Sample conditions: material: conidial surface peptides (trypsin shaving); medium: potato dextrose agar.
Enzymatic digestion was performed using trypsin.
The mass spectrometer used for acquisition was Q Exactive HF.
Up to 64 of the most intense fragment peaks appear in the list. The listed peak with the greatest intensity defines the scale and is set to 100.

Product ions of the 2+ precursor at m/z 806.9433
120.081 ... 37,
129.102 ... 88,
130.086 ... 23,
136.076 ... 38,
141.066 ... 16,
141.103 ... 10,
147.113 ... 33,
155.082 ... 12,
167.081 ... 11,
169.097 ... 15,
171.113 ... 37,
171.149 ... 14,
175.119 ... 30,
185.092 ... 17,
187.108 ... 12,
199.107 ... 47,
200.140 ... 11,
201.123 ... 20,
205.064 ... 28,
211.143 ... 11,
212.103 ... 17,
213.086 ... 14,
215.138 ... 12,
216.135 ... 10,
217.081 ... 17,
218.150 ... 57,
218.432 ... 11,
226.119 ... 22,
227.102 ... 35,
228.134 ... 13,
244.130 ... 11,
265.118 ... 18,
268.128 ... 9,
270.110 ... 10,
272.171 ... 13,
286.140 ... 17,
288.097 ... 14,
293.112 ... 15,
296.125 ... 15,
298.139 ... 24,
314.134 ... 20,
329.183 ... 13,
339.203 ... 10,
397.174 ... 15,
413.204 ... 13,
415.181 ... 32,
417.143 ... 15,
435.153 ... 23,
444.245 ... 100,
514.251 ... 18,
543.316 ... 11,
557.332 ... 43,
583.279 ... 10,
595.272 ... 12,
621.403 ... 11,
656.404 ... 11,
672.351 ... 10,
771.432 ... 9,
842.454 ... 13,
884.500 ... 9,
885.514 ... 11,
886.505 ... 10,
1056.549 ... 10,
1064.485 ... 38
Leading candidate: TPSEVSKIVDIPEAK, very high, 99%
Precursor mass error: +0.1 ppm
Bond coverage: 11 of 14
Termini: one end was not made by the enzyme
Order taken from the database: T1-P2, S6-K7, P12-E13
Identified fragments: y(1)-H2O at 129.10, y(1)-NH3 at 130.09, y(1) at 147.11, a(2) at 171.11, b(2) at 199.11, y(2)-H2O at 200.14, y(2)-NH3 at 201.12, y(2) at 218.15, b(3)-H2O at 268.13, b(3) at 286.14, internal PSE-H2O at 296.13, internal PEA at 298.14, internal PSE at 314.13, y(3)-H2O at 329.18, b(4)-H2O at 397.17, internal PSEV at 413.20, b(4) at 415.18, y(4) at 444.25, b(5) at 514.25, y(5) at 557.33, b(6)-H2O at 583.28, y(6) at 672.35, y(7) at 771.43, b(8) at 842.45, y(8) at 884.50, b(10) at 1056.55